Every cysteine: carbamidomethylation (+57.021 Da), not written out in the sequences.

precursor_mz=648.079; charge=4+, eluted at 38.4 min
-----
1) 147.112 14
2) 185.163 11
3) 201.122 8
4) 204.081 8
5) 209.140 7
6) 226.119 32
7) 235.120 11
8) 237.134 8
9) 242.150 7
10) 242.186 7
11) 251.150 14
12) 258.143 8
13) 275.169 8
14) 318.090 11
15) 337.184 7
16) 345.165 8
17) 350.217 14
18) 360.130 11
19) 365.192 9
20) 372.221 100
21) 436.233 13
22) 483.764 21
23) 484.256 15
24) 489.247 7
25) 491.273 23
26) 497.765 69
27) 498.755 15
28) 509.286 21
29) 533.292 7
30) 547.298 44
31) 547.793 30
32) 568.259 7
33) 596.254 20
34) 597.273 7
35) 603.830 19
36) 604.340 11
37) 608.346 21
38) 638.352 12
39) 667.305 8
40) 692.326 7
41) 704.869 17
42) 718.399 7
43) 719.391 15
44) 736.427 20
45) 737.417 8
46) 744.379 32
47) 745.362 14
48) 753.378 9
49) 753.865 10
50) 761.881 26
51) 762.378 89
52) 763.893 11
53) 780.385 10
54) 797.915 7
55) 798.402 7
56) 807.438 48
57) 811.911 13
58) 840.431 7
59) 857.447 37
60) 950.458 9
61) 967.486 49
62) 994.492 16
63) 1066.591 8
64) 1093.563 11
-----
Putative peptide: KLQCVDLHVISN(deam)DVCAQVHPQK
Chance of being right: 0.95
Mods: deamidation on N12 | Molecular formula: C110H181N33O35S2 | Intensity explained: 73% | Bonds covered: 15 of 21 | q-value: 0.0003 | Protein: Prostate-specific antigen (KLK3, P07288) | Position in protein: 170-191 | Taxon: Homo sapiens | Neutral mass: 2588.287 Da
Annotated peaks:
y1 147.112
internal IS 201.122
internal HV-CO 209.140
internal PQ 226.119
internal HP 235.120
internal HV 237.134
internal LQ 242.150
b2 242.186
internal LH 251.150
y2-NH3 258.143
y2 275.169
internal SN(deam)D 318.090
internal LHV 350.217
internal CAQ 360.130
b9+++ 365.192
y3 372.221
b8-NH3++ 489.247
y4-H2O 491.273
b8++ 497.765
y4 509.286
b9++ 547.298
b10++ 603.830
y5 608.346
b11-H2O++ 638.352
y12++ 692.326
b12++ 704.869
y6-NH3 719.391
b6 744.379
b13-H2O++ 753.378
b13-NH3++ 753.865
b13++ 762.378
y14++ 798.402
y7 807.438
b14++ 811.911
b7-NH3 840.431
b7 857.447
y8-NH3 950.458
y8 967.486
b9 1093.563

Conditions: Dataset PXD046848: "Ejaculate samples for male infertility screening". organism=Homo sapiens. Protease: trypsin. Spectra were acquired on Q Exactive HF.